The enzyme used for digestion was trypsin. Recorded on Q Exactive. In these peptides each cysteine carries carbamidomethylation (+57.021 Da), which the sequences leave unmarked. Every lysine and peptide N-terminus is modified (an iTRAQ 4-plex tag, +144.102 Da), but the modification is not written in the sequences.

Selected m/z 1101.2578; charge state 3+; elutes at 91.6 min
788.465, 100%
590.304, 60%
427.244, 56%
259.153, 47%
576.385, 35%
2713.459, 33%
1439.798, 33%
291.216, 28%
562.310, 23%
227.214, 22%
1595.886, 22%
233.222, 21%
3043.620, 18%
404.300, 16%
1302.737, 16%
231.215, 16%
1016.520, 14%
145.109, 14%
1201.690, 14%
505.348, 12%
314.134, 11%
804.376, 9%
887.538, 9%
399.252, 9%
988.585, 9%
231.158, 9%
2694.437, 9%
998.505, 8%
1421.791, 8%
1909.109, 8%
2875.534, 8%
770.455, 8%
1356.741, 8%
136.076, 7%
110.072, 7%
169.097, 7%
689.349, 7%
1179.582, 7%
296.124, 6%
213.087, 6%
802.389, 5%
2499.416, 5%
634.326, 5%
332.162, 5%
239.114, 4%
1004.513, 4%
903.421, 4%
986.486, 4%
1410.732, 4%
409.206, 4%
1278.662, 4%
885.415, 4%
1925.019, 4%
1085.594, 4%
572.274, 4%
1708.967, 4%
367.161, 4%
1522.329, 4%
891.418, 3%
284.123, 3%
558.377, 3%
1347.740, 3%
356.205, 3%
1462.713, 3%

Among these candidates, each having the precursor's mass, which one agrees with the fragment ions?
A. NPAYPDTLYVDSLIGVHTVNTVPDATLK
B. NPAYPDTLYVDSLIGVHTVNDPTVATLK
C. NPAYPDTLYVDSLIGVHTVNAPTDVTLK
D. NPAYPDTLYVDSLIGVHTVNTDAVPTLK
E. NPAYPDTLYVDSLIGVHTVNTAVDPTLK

A (NPAYPDTLYVDSLIGVHTVNTVPDATLK). Ion matches (b and y): 26 for A, 24 for B, 23 for C, 24 for D and 24 for E.

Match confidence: 99%
Assignments: 110.072 imm(H); 136.076 imm(Y); 145.109 tag ion; 169.097 internal PA; 213.087 internal PD; 231.158 a1; 239.114 internal HT; 259.153 b1; 284.123 internal PDA; 291.216 y1; 296.124 internal PDT-H2O; 314.134 internal PDT; 332.162 internal PAY; 356.205 b2; 399.252 a3; 404.300 y2; 427.244 b3; 505.348 y3; 558.377 y4-H2O; 562.310 a4; 576.385 y4; 590.304 b4; 689.349 internal PDTLYV; 770.455 y6-H2O; 788.465 y6; 802.389 b6; 885.415 b7-H2O; 887.538 y7; 903.421 b7; 988.585 y8; 998.505 b8-H2O; 1016.520 b8; 1085.594 y9-NH3; 1179.582 b9; 1201.690 y10; 1278.662 b10; 1302.737 y11; 1347.740 y24-H2O^2; 1356.741 y24^2; 1421.791 y12-H2O; 1439.798 y12; 1462.713 b12-H2O; 1522.329 y27^2; 1595.886 y14; 1708.967 y15; 1909.109 y17; 2694.437 y24-H2O; 2875.534 y25; 3043.620 y27